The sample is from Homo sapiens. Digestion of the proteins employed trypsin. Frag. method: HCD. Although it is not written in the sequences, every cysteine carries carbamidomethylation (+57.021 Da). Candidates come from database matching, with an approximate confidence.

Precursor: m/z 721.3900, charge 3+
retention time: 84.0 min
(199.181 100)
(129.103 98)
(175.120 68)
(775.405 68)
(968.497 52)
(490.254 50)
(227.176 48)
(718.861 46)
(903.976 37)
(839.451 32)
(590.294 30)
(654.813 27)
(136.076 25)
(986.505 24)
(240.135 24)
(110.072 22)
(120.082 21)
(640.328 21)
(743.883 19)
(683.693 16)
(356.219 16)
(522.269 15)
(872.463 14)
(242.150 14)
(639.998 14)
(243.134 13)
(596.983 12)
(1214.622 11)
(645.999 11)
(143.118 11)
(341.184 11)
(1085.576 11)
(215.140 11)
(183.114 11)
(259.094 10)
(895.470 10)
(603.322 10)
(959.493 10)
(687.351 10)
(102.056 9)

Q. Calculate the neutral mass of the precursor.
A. Subtract 1.00728 from the m/z and multiply the result by 3: 2161.148 Da.

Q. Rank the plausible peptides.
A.
1. LLEEKLKEAETRAEFAER (very strong, 99%)

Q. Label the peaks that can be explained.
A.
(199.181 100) a2
(129.103 98) unknown
(175.120 68) y1
(775.405 68) y13++
(968.497 52) y16++
(490.254 50) y8++
(227.176 48) b2
(718.861 46) y12++
(903.976 37) y15++
(839.451 32) y14++
(590.294 30) y10++
(654.813 27) y11++
(136.076 25) unknown
(986.505 24) unknown
(240.135 24) unknown
(110.072 22) unknown
(120.082 21) Imm-F
(640.328 21) unknown
(743.883 19) unknown
(683.693 16) y17+++
(356.219 16) b3
(522.269 15) y4
(872.463 14) unknown
(242.150 14) unknown
(639.998 14) unknown
(243.134 13) internal LE
(596.983 12) unknown
(1214.622 11) unknown
(645.999 11) y16+++
(143.118 11) unknown
(341.184 11) unknown
(1085.576 11) unknown
(215.140 11) internal LE-CO
(183.114 11) unknown
(259.094 10) internal EE
(895.470 10) unknown
(603.322 10) unknown
(959.493 10) y16-H2O++
(687.351 10) unknown
(102.056 9) Imm-E